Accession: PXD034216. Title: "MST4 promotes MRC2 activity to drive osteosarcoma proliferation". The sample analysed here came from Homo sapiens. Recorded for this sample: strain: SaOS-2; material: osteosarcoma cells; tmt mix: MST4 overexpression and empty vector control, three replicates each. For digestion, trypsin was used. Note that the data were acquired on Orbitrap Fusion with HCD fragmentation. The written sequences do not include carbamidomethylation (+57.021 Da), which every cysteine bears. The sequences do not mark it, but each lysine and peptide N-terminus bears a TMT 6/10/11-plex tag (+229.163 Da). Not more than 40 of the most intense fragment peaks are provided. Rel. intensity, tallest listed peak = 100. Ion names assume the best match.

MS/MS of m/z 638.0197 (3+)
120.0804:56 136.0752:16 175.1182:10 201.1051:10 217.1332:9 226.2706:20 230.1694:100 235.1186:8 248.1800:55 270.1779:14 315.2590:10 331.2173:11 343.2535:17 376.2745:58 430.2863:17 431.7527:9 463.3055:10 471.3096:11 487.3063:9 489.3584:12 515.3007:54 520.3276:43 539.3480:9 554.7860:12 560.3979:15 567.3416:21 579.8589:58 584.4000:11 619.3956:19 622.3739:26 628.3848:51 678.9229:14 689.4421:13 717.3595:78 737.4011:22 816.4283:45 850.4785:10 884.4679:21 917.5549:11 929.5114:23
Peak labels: 376.27 -> y1; 622.37 -> y3; 737.40 -> y4; 884.47 -> y5; 331.22 -> b1; 515.30 -> b3; 717.36 -> b5; 816.43 -> b6; 929.51 -> b7; 487.31 -> a3; 120.08 -> imm(F); 136.08 -> imm(Y); 230.17 -> tag ion
Possible peptides:
1. TPSSDVLVFDYT(-h2o)K [fairly confident, 85%]
2. something else [doubtful, 15%]
Modified residues: dehydration on T12
Molecular formula: C83[13C]8H140N16[15N]2O26
Mass error: -1.2 ppm
Explained intensity: 51%
Bonds covered: 9 of 12
Neutral mass: 1911.037 Da
Stretches of unproven order: P2-S3, S4-D5, Y11-T12